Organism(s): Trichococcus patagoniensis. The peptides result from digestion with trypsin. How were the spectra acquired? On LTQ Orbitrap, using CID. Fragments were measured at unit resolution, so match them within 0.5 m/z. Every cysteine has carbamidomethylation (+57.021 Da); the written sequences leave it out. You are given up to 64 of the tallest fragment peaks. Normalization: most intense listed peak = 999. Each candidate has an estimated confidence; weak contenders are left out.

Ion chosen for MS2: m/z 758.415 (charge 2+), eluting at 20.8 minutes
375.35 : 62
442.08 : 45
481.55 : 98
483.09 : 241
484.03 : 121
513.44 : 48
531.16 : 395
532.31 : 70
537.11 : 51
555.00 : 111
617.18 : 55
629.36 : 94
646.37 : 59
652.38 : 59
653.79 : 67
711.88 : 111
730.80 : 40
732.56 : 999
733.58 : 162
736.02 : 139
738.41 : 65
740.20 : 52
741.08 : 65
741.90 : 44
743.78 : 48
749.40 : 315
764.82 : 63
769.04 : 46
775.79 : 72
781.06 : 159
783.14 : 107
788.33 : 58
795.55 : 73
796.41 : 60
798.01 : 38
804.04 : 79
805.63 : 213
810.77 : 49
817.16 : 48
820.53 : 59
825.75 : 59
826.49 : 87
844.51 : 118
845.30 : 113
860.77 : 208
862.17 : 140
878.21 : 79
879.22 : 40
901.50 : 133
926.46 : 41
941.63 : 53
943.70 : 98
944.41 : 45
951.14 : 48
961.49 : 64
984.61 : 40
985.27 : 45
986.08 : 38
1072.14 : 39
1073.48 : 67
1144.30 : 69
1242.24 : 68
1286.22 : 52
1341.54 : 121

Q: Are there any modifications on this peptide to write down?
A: No, none to report.

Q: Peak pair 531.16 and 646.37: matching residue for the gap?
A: Subtraction gives 115.21, which matches the residue mass of aspartate (D) (115.03).

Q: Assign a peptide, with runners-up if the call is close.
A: VLAAAEVSEDTRVR (0.99)

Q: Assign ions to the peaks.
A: y4 531.16, y5 646.37, y7 862.17, y8 961.49, y8^2 481.55, b6 555.00, b8 741.08, b10 985.27, b13 1341.54, y10-NH3 1144.30, b6-H2O 537.11, parent-H2O^2 749.40, y4 M+1 532.31